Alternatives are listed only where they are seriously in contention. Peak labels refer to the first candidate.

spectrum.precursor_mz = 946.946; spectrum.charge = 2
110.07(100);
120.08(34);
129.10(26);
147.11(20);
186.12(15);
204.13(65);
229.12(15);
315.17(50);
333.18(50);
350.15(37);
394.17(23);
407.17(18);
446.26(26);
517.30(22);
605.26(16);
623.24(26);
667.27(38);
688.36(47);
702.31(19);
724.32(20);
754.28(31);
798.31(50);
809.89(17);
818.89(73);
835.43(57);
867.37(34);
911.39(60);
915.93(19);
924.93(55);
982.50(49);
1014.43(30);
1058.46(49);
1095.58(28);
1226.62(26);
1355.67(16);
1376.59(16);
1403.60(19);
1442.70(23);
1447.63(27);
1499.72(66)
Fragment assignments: y1 +K (147.11), y2 +G (204.13), y3 +E (333.18), y4 +I (446.26), y5 +A (517.30), y7 +GN (688.36), y8 +F (835.43), y9 +F (982.50), y10 +L (1095.58), y11 +M (1226.62), y12 +E (1355.67), y13 +S (1442.70), y14 +G (1499.72), y15++ +H (818.89), b3 +[Delta:H(2)C(2)]-TEH (394.17), b6 +GSE (667.27), b7 +M (798.31), b8 +L (911.39), b9 +F (1058.46), b12 +FGN (1376.59), b13 +A (1447.63), b13++ (724.32), y1-H2O (129.10), y3-H2O (315.17), y15-H2O++ (809.89), a2 (229.12), immonium H (110.07), immonium F (120.08)
Top hit: [Delta:H(2)C(2)]-TEHGSEMLFFGNAIEGK
Probability correct: 75%

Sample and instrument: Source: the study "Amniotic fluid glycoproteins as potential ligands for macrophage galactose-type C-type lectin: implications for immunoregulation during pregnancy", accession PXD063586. Derived from Homo sapiens. Conditions of this sample: material: amniotic fluid. Digested with trypsin. The instrument used was Orbitrap Exploris 480.